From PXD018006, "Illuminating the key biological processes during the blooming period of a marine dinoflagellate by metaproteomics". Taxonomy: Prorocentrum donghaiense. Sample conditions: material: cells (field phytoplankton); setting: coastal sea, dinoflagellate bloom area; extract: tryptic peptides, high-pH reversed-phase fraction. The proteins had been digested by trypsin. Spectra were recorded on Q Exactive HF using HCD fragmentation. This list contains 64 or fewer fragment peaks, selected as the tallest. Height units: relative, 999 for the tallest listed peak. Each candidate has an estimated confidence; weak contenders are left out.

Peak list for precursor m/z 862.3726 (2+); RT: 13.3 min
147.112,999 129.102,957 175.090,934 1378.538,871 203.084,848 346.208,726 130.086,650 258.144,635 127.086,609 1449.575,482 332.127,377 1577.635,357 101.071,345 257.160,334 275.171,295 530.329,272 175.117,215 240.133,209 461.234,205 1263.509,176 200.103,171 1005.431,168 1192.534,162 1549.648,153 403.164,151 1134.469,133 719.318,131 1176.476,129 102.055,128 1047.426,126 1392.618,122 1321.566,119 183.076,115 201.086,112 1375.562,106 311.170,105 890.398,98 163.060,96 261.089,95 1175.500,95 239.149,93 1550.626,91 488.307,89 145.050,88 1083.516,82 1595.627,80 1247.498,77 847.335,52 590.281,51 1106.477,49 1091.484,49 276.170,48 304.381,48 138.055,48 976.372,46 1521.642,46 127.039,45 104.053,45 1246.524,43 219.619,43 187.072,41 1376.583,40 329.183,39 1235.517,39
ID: AMEAETTRDEEDAQK
Estimated confidence: 0.99
Molecular formula: C67H110N20O31S
Bonds covered: 12 of 14
Observed mass: 1722.731 Da
Order not shown by the fragments: A1-M2, T7-R8
What each peak is:
- y(1), 147.112
- y(2), 275.171
- y(3), 346.208
- y(4), 461.234
- y(5), 590.281
- y(6), 719.318
- y(9), 1091.484
- y(10), 1192.534
- y(12), 1392.618
- b(2), 203.084
- b(3), 332.127
- b(4), 403.164
- b(8), 890.398
- b(9), 1005.431
- b(10), 1134.469
- b(11), 1263.509
- b(12), 1378.538
- b(13), 1449.575
- b(14), 1577.635
- y(1)-H2O, 129.102
- y(1)-NH3, 130.086
- y(2)-H2O, 257.160
- y(2)-NH3, 258.144
- y(3)-NH3, 329.183
- a(2), 175.090
- a(10), 1106.477
- a(11), 1235.517
- a(14), 1549.648
- internal-EA-H2O, 183.076
- internal-DA, 187.072
- internal-AQ, 200.103
- internal-EA, 201.086
- internal-ME, 261.089
- immonium Q, 101.071
- immonium E, 102.055
- immonium M, 104.053